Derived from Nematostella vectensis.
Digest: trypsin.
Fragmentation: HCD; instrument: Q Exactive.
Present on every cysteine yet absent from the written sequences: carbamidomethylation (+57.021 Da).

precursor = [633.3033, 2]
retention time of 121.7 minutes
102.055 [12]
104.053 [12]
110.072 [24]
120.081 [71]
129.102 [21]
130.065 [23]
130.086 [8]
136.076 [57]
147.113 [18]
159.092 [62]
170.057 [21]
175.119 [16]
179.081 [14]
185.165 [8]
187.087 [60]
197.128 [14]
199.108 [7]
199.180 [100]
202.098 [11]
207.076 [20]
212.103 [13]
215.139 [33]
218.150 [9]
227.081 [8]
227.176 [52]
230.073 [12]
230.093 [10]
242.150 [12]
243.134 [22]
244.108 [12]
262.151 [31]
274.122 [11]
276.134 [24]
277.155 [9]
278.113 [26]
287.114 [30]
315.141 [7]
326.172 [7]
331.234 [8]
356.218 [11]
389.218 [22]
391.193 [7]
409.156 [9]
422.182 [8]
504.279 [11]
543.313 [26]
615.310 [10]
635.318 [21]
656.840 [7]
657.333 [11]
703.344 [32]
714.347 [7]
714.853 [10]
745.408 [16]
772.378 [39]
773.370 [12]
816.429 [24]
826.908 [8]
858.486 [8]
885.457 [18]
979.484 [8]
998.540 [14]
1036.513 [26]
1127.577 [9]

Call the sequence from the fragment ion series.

Charge 2+ and m/z 633.3033 put the neutral mass of the precursor at 1264.592 Da.

y fragments, read from the C-terminus, starting with one water and one proton (19.018):
y1 147.113: +128.095 = K
y2 218.150: +71.037 = A
y3 331.234: +113.084 = L/I
y5 543.313: +212.079 = a gap that may be D + P (this step gives no order)
y6 703.344: +160.031 = C(+57.02)
y7 816.429: +113.085 = L/I
y8 979.484: +163.055 = Y
y9 1036.513: +57.029 = G
Going from the last y ion to the whole peptide (MH+): 229.09 = a gap that may be D + N, or Q + T (this step gives no order)

The b ladder begins at 1.007 (a proton) and is read from the N-terminus:
b(n) 230.093: +229.086 = a gap that may be D + N (this step gives no order)
b(n) 287.114: +57.021 = G

Result: {229.086}GYLC{212.079}LAK, incomplete where a mass is shown. Read L as L or I.

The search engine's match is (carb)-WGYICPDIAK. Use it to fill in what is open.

(carb)-W accounts for the 229.086 gap (calc. 229.085).
PD accounts for the 212.079 gap (calc. 212.080).
Peptide mass: 1264.591 Da (calculated).

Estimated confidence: good, 90%
Annotation:
159.092: immonium W
136.076: immonium Y
703.344: y6
287.114: b2
543.313: y5
1036.513: y9
816.429: y7
129.102: y1-18
147.113: y1
202.098: a1
230.093: b1
218.150: y2
979.484: y8
331.234: y3
130.086: y1-17
422.182: a3
326.172: int. PDI